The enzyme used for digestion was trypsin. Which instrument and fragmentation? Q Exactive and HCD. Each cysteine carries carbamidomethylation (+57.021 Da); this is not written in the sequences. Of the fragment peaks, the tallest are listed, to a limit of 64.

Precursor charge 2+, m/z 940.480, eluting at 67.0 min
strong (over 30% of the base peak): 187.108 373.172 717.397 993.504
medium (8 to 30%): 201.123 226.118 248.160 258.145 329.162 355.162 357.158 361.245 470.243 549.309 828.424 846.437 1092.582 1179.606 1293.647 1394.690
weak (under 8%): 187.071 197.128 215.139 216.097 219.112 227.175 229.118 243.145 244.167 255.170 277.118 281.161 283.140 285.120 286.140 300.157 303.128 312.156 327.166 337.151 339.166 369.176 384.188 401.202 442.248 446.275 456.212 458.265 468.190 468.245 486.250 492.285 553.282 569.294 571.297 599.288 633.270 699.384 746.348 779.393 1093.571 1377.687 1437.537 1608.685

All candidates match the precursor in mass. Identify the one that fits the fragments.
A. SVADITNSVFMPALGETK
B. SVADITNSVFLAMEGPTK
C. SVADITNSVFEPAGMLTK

C

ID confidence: 0.99
Assigned peaks:
ion	m/z
y2	248.160
y3	361.245
y4	492.285
y5	549.309
y7	717.397
y8	846.437
y9	993.504
y10	1092.582
y11	1179.606
y12	1293.647
y13	1394.690
b2	187.108
b3	258.145
b4	373.172
b5	486.250
y7-H2O	699.384
y8-H2O	828.424
b4-H2O	355.162
b5-H2O	468.245
b6-H2O	569.294
internal AD	187.071
internal IT-H2O	197.128
internal DI-CO	201.123
internal IT	215.139
internal TN	216.097
internal PAG	226.118
internal DI	229.118
internal FE	277.118
internal TNS-H2O	285.120
internal VAD	286.140
internal ADI	300.157
internal TNS	303.128
internal PAGM	357.158
internal ADIT	401.202
internal PAGML	470.243